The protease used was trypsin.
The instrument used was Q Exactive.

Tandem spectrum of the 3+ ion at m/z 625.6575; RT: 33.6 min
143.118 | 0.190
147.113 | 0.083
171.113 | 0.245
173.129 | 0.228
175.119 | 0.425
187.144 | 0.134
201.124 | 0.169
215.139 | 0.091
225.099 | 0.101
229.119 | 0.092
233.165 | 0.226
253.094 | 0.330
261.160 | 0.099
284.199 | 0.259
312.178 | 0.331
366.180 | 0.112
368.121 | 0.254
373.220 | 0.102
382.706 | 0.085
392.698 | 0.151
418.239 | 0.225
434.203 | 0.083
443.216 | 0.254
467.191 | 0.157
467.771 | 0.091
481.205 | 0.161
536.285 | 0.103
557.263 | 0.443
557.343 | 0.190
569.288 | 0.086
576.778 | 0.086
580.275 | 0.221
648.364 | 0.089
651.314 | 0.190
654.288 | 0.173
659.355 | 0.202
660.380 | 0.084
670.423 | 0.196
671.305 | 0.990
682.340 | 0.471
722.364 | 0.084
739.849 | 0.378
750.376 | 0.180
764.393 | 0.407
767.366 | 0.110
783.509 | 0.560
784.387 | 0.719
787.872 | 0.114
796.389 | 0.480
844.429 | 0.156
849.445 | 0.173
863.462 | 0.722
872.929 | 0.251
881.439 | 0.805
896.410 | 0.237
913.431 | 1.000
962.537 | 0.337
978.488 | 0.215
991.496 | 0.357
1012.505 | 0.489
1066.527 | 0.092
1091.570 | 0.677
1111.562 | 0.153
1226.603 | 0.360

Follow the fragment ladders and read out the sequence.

Precursor (3+) at m/z 625.6575: neutral mass 1873.951 Da.

The y ladder begins at 19.018 (water plus a proton) and is read from the C-terminus:
y1 175.119: +156.101 = R
y2 312.178: +137.059 = H
y3 443.216: +131.038 = M
y4 557.263: +114.047 = N
y5 671.305: +114.042 = N
y6 784.387: +113.082 = L/I
y7 913.431: +129.044 = E
y8 1012.505: +99.074 = V
y9 1111.562: +99.057 = V
y10 1226.603: +115.041 = D
MH+ exceeds the last y ion by 648.35, corresponding to a stretch that the mass alone does not identify

b-ion series, N-terminus onward, starting at 1.007 (a proton):
b2 171.113: +170.106 = a gap that may be A + V, or G + L/I (this step gives no order)
b3 284.199: +113.086 = L/I
b 764.393: +480.194 = a stretch that the mass alone does not identify
b 863.462: +99.069 = V
b 962.537: +99.075 = V
b 1091.570: +129.033 = E

Across the two ladders, b 284.199 to the complement of y 1226.603: 365.16 = a stretch that the mass alone does not identify

That gives [170.106]L[365.16]DVVELNNMHR; these steps do not settle the rest. L = Leu or Ile.

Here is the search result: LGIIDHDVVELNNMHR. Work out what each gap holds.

170.106: LG, 170.106 by calculation
365.16: IDH, 365.170 by calculation
Calculated mass 1873.947 Da; observed 1873.951 Da.

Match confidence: 0.99
Peak identities:
  143.12 a2
  171.11 b2
  175.12 y1
  201.12 internal-ID-CO
  225.10 internal-DH-CO
  229.12 internal-ID
  253.09 internal-DH
  284.20 b3
  312.18 y2
  366.18 internal-IDH
  368.12 internal-DHD
  382.71 b7++
  392.70 y6++
  443.22 y3
  467.19 internal-DHDV
  481.21 internal-IDHD
  557.26 y4
  654.29 y5-NH3
  671.31 y5
  682.34 y11++
  739.85 y12++
  764.39 b7
  767.37 y6-NH3
  784.39 y6
  787.87 y13-NH3++
  796.39 y13++
  844.43 y14-NH3++
  863.46 b8
  872.93 y15-NH3++
  881.44 y15++
  896.41 y7-NH3
  913.43 y7
  962.54 b9
  1012.51 y8
  1091.57 b10
  1111.56 y9
  1226.60 y10